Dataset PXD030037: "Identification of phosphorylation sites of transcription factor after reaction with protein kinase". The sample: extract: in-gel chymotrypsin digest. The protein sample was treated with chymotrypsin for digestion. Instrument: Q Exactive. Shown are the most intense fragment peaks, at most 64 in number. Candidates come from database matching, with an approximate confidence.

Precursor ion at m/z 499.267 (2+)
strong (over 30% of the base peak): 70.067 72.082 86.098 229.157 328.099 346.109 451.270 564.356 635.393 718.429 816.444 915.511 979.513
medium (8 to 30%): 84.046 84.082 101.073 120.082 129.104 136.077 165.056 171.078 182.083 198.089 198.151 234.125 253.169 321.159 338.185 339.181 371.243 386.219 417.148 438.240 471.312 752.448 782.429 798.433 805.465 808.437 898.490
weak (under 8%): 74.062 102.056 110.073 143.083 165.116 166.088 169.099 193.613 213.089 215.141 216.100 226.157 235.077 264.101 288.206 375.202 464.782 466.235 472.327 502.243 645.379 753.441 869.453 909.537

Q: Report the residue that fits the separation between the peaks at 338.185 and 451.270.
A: The spacing comes out at 113.085. That corresponds to leucine or isoleucine (L/I), residue mass 113.084.

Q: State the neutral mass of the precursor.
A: 996.519 Da, found by subtracting 1.00728 from the m/z and multiplying the difference by 2.

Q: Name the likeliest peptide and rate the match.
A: QSM[+15.9949]AIIRY, almost certain, 99%

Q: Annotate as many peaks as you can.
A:
  84.046 imm. Q-NH3
  86.098 imm. L/I
  101.073 a1
  136.077 imm. Y
  182.083 y1
  198.089 b2-H2O
  216.100 b2
  321.159 y2-NH3
  338.185 y2
  346.109 b3-NH3
  417.148 b4-NH3
  451.270 y3
  564.356 y4
  635.393 y5
  718.429 y6-CH4SO
  752.448 b7-CH4SO
  782.429 y6
  798.433 b7-H2O
  805.465 y7-CH4SO
  816.444 b7
  869.453 y7

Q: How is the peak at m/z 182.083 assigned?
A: The peak at m/z 182.083 is the ion y1, which here means the last residue (Y), charge 1+.

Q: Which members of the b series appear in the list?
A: b2 and b7.

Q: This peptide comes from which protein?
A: Glutathione S-transferase class-mu 26 kDa isozyme (P08515, Schistosoma japonicum), residues 67 to 74.